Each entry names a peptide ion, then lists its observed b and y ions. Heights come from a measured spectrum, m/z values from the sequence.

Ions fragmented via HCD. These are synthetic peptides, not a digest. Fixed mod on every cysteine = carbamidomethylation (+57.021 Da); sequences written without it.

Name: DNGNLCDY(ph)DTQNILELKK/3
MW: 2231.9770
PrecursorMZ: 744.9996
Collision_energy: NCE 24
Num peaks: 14
147.11 9 y1
230.08 23 b2
287.10 5 b3
401.14 7 b4
514.23 5 b5
517.33 5 y4
543.83 5 y9 2+
630.42 11 y5
722.86 24 y11 2+
780.37 35 y12 2+
860.39 100 y13 2+
916.93 62 y14 2+
973.95 24 y15 2+
1002.46 83 y16 2+

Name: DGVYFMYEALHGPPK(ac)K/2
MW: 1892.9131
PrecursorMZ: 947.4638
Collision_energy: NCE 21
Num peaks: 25
147.11 6 y1
272.12 35 b3
435.19 19 b4
511.32 80 y4
568.35 99 y5
582.26 11 b5
656.84 9 y11 2+
705.40 50 y6
713.30 21 b6
730.37 53 y12 2+
811.91 100 y13 2+
818.49 18 y7
874.41 7 b15 2+
876.36 10 b7
889.53 26 y8
889.95 77 y15 2+
1005.40 12 b8
1018.57 35 y9
1076.44 28 b9
1181.63 60 y10
1189.52 26 b10
1312.67 45 y11
1326.58 69 b11
1383.60 66 b12
1459.74 23 y12

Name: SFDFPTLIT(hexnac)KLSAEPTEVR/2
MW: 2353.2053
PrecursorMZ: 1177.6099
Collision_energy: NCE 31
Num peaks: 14
175.12 8 y1
235.11 23 b2
274.19 34 y2
350.13 83 b3
497.20 8 b4
601.33 92 y5
730.37 15 y6
801.41 37 y7
808.39 13 b7
888.44 100 y8
921.47 29 b8
1001.53 95 y9
1129.62 44 y10
1433.75 25 y11

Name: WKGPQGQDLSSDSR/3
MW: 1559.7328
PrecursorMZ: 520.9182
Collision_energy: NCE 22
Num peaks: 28
262.15 21 y2
276.12 6 y5 2+
299.16 3 b5 2+
315.18 12 b2
327.67 3 b6 2+
332.67 6 y6 2+
377.18 7 y3
390.18 1 y7 2+
391.70 6 b7 2+
449.21 25 b8 2+
454.21 3 y8 2+
464.21 30 y4
482.72 6 y9 2+
505.76 16 b9 2+
549.27 7 b10 2+
551.24 100 y5
595.28 3 y11 2+
597.31 9 b5
623.79 39 y12 2+
650.30 9 b12 2+
654.34 3 b6
664.33 18 y6
687.83 19 y13 2+
779.35 24 y7
782.39 3 b7
897.42 10 b8
964.43 3 y9
1010.51 1 b9

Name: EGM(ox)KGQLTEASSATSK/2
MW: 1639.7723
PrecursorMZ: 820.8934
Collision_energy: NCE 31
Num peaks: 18
147.11 8 y1
234.14 45 y2
334.11 10 b3
335.19 32 y3
406.23 15 y4
493.26 27 y5
580.29 30 y6
647.28 22 b6
651.33 40 y7
654.34 38 y13 2+
756.37 32 y15 2+
780.37 100 y8
881.42 80 y9
994.51 62 y10
1122.56 10 y11
1148.53 10 b11
1179.59 88 y12
1307.68 10 y13

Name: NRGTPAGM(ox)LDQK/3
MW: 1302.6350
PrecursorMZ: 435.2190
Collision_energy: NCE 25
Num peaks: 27
147.11 8 y1
215.11 6 b4 2+
252.14 2 y4 2+
263.64 39 b5 2+
271.15 2 b2
275.17 22 y2
299.16 18 b6 2+
325.66 7 y5 2+
327.67 14 b7 2+
328.17 5 b3
354.17 10 y6 2+
390.20 20 y3
401.19 13 b8 2+
429.22 100 b4
438.22 30 y8 2+
457.73 1 b9 2+
503.28 43 y4
515.24 2 b10 2+
526.27 4 b5
595.30 2 y11 2+
597.31 29 b6
650.32 16 y5
654.33 39 b7
707.34 71 y6
778.38 21 y7
801.37 10 b8
875.43 4 y8

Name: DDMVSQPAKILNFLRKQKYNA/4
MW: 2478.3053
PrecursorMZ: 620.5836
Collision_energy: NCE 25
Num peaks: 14
231.06 22 b2
362.10 18 b3
461.17 8 b4
602.02 16 y15 3+
641.36 3 y10 2+
644.71 3 y16 3+
673.72 100 y17 3+
697.90 2 y11 2+
706.74 84 y18 3+
750.42 65 y19 3+
754.44 2 y12 2+
788.77 2 y20 3+
902.53 9 y15 2+
1010.08 1 y17 2+

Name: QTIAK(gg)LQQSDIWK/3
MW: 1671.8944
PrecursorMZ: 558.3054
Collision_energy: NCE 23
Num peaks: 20
147.11 30 y1
230.11 15 b2
333.19 26 y2
385.23 13 b6 2+
388.70 12 y6 2+
414.23 11 b4
446.28 13 y3
449.26 9 b7 2+
452.73 23 y7 2+
509.27 37 y8 2+
561.30 18 y4
630.34 45 y9 2+
648.34 68 y5
665.86 54 y10 2+
722.40 44 y11 2+
769.46 9 b6
772.93 18 y12 2+
776.39 100 y6
904.45 71 y7
1017.54 15 y8

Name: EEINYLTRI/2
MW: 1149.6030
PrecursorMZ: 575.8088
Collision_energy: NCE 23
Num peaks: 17
132.10 6 y1
259.09 51 b2
288.20 23 y2
333.20 1 y5 2+
372.18 13 b3
389.25 60 y3
390.22 6 y6 2+
446.77 23 y7 2+
486.22 6 b4
502.33 96 y4
510.26 12 b8 2+
511.29 1 y8 2+
649.28 8 b5
665.40 58 y5
779.44 100 y6
892.53 52 y7
1021.57 2 y8

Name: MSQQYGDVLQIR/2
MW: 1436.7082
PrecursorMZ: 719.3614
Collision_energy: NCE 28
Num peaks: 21
175.12 14 y1
219.08 8 b2
288.20 16 y2
347.14 12 b3
416.26 25 y3
475.20 22 b4
482.27 3 y8 2+
529.35 30 y4
546.30 2 y9 2+
610.33 2 y10 2+
628.41 28 y5
638.26 11 b5
653.84 2 y11 2+
743.44 14 y6
800.46 100 y7
810.31 1 b7
909.38 2 b8
963.53 83 y8
1091.58 40 y9
1219.64 4 y10
1306.68 3 y11

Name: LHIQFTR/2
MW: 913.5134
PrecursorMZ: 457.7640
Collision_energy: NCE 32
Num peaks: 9
175.12 7 y1
251.15 68 b2
276.17 3 y2
364.23 10 b3
401.22 63 y6 2+
423.24 8 y3
551.29 45 y4
664.38 100 y5
801.44 5 y6

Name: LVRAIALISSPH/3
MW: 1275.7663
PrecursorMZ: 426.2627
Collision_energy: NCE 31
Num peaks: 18
156.08 39 y1
213.16 1 b2
253.13 95 y2
270.64 3 y5 2+
277.19 3 b5 2+
312.71 3 b6 2+
340.16 12 y3
369.26 7 b3
427.19 62 y4
440.30 11 b4
532.81 2 y10 2+
540.28 25 y5
553.38 24 b5
624.42 100 b6
653.36 4 y6
724.40 1 y7
737.50 74 b7
850.59 1 b8

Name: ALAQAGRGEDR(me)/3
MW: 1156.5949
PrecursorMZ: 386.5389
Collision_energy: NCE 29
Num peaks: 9
185.13 11 b2
189.13 13 y1
304.16 8 y2
352.18 2 y6 2+
387.70 11 y7 2+
451.73 15 y8 2+
487.24 100 y9 2+
490.23 4 y4
543.79 12 y10 2+

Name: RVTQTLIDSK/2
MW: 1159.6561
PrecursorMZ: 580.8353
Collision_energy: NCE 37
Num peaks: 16
147.11 32 y1
234.14 100 y2
256.18 2 b2
293.67 6 b5 2+
349.17 28 y3
350.21 2 b6 2+
357.22 3 b3
462.26 7 y4
485.28 12 b4
575.34 2 y5
586.33 43 b5
676.39 2 y6
699.41 52 b6
812.50 20 b7
927.53 98 b8
1014.56 8 b9